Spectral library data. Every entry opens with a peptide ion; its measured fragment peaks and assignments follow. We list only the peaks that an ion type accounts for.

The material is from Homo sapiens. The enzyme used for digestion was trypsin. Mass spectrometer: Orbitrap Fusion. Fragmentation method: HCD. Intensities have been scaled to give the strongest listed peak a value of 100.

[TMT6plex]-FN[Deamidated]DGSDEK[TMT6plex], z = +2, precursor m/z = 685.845
120.080 2 immonium F
230.169 100 intact tag
349.244 14 a1
376.276 21 y1
377.234 17 b1
487.309 4 y2-H2O
492.264 62 b2
505.317 25 y2
607.290 32 b3
620.339 3 y3
707.373 3 y4
764.396 38 y5
861.408 2 y6-H2O
866.378 9 b6
879.422 37 y6
994.450 14 y7
ID confidence: 99%

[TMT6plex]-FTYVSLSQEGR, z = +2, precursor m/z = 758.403
120.081 8 immonium F
136.075 14 immonium Y
158.092 15 y1-NH3
175.118 27 y1
201.123 5 internal SL
215.114 5 y2-NH3
216.097 6 internal SQ
230.169 100 intact tag
232.139 33 y2
349.243 17 a1
361.181 4 y3
377.236 21 b1
478.284 18 b2
576.269 7 y5
613.354 7 a3
623.339 4 b3-H2O
641.346 24 b3
689.357 6 y6
712.417 4 a4
740.417 21 b4
749.397 9 parent-H2O(2+)
776.386 14 y7
809.437 10 b5-H2O
827.447 26 b5
875.454 13 y8
940.532 8 b6
1009.549 5 b7-H2O
1027.566 8 b7
1038.518 16 y9
1139.566 25 y10
ID confidence: 99%

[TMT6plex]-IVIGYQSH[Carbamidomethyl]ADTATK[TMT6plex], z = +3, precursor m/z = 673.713
136.075 35 immonium Y
230.170 100 intact tag
254.124 14 internal SH[Carbamidomethyl]-CO
266.124 9 internal H[Carbamidomethyl]A
282.119 10 internal SH[Carbamidomethyl]
315.258 16 a1
343.254 27 b1
376.274 40 y1
409.236 5 y6-H2O(2+)
442.321 30 b2
477.323 18 y2
515.278 18 y7(2+)
548.360 16 y3
555.405 19 b3
558.794 5 y8(2+)
592.834 12 b8(2+)
612.426 37 b4
649.407 33 y4
685.864 20 b10(2+)
764.433 42 y5
775.492 24 b5
835.470 48 y6
903.550 25 b6
962.581 6 a7
972.569 12 b7-H2O
990.579 31 b7
ID confidence: 90%